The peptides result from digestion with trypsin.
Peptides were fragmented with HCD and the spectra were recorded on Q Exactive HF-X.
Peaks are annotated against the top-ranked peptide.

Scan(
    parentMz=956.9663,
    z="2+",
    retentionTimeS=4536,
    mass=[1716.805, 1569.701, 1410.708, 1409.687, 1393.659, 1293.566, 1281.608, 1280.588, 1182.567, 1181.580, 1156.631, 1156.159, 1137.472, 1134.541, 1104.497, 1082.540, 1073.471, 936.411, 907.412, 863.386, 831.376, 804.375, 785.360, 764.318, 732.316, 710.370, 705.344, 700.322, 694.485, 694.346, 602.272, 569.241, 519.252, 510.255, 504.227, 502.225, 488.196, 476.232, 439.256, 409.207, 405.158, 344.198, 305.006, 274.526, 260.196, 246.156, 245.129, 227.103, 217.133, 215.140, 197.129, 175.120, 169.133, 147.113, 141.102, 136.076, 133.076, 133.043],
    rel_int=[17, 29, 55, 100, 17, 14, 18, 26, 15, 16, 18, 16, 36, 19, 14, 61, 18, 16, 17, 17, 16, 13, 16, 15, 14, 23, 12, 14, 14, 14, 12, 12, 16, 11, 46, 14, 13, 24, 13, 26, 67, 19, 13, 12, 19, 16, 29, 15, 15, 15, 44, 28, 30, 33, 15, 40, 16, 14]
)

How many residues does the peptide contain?
The peptide is 17 residues long.

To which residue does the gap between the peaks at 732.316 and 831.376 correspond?
The peaks are 99.060 apart, matching valine (V) with residue mass 99.068.

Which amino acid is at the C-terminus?
Lysine, K.

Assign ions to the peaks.
133.043: immonium C(cam); 136.076: immonium Y; 147.113: y(1); 169.133: a(2); 197.129: b(2); 217.133: internal PF-CO; 245.129: internal PF; 260.196: y(2); 344.198: b(3); 405.158: internal PFC[+57.0215]; 476.232: a(4); 488.196: internal C[+57.0215]PMV; 504.227: b(4); 705.344: y(13) 2+; 710.370: y(6); 732.316: b(6); 785.360: y(14) 2+; 831.376: b(7); 907.412: y(16) 2+; 1082.540: y(10); 1104.497: b(10); 1409.687: y(13); 1569.701: y(14); 1716.805: y(15)

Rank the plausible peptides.
VPFC[+57.0215]PMVGSEVYSAEIK 0.99

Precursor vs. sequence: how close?
The theoretical value, m/z 956.9628, yields a relative error of +3.7 ppm.

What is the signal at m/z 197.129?
What appears at m/z 197.129 is b(2), namely the first 2 residues (VP), charge 1+.

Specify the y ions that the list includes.
y1, y2, y6, y10, y13, y14, y15 and y16.